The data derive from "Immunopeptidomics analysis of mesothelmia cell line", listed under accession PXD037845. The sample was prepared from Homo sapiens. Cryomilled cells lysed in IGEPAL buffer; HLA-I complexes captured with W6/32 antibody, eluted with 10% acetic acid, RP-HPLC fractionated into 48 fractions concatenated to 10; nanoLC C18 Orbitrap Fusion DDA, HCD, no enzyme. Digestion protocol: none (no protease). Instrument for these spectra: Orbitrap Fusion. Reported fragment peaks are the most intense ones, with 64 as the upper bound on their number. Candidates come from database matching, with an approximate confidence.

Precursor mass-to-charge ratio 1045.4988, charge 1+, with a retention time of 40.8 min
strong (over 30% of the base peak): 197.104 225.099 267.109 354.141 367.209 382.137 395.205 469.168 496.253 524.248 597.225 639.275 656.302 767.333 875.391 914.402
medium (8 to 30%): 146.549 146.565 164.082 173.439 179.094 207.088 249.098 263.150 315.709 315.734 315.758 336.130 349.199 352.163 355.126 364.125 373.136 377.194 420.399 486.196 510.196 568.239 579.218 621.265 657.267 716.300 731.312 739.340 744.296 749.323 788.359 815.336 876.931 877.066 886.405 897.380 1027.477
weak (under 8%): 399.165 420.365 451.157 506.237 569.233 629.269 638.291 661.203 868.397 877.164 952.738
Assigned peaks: 788.36 [y6]; 875.39 [y7 +S]; 395.21 [b4]; 524.25 [b5 +E]; 639.28 [b6 +D]; 767.33 [b7 +Q]; 914.40 [b8 +F]; 377.19 [b4-H2O]; 506.24 [b5-H2O]; 621.27 [b6-H2O]; 749.32 [b7-H2O]; 897.38 [b8-NH3]; 367.21 [a4]; 496.25 [a5]; 739.34 [a7]; 886.41 [a8]; 336.13 [int SHE-H2O]; 354.14 [int SHE]; 355.13 [int EDQ-H2O]; 364.13 [int HED-H2O]; 373.14 [int EDQ]; 382.14 [int HED]; 469.17 [int SHED]; 510.20 [int HEDQ]
Suggested sequence: AVSHEDQFL (confident, 99%)
Elemental formula: C46H68N12O16 | Cleavages seen: 7 of 8 | Source protein: Disintegrin and metalloproteinase domain-containing protein 10 (ADAM10, O14672) | Protein positions: 52-60 | Neutral mass: 1044.492 Da | Order not shown by the fragments: A1-V2